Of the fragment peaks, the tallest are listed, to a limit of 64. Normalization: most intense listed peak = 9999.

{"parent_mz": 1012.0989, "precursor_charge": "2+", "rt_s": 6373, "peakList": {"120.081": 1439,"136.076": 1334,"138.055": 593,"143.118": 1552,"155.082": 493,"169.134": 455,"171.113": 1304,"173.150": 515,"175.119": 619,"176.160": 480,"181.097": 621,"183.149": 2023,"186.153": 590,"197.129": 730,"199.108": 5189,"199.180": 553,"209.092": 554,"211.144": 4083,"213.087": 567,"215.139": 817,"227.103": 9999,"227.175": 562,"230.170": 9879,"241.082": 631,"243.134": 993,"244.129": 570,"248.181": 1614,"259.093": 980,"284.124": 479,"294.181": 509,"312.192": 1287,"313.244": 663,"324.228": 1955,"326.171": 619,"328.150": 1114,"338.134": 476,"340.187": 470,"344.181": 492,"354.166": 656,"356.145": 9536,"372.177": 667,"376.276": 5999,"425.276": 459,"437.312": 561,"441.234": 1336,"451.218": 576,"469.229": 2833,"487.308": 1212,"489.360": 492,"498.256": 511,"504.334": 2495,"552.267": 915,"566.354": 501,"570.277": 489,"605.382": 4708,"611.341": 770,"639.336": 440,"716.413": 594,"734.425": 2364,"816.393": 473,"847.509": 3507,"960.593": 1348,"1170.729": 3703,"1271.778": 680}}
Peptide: GLLPEELTPLILETQK(tmt)
How sure: 99%
Modified residues: a TMT 6/10/11-plex tag on K16; Elemental formula: C90[13C]4H160N19[15N]O28; Backbone bonds with an ion: 10 of 15; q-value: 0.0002; Protein match: Electron transfer flavoprotein subunit alpha, mitochondrial (Etfa, Q99LC5); Measured neutral mass: 2022.183 Da; Order taken from the database: G1-L2, L3-E6, P9-L10
Assigned peaks:
143.12 a2+
171.11 b2+
230.17 cleaved tag
294.18 internal-LTP-H2O
312.19 internal-LTP
324.23 internal-LLP
326.17 internal-ELT-H2O
338.13 internal-PEE-H2O
340.19 internal-LPE
344.18 internal-ELT
354.17 internal-EEL-H2O
356.15 internal-PEE
372.18 internal-EEL
376.28 y1+
425.28 internal-LTPL
437.31 internal-PLIL
441.23 internal-ELTP
469.23 internal-LPEE
487.31 y2-NH3+
504.33 y2+
566.35 internal-PLILE
570.28 internal-PEELT
605.38 y3+
611.34 a6+
639.34 b6+
716.41 y4-H2O+
734.43 y4+
847.51 y5+
960.59 y6+
1170.73 y8+
1271.78 y9+

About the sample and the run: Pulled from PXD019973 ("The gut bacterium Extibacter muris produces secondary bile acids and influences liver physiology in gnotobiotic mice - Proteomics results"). This one is from Mus musculus. Sample details: material: liver. The peptides result from digestion with trypsin. The experiment used Q Exactive HF as its mass spectrometer.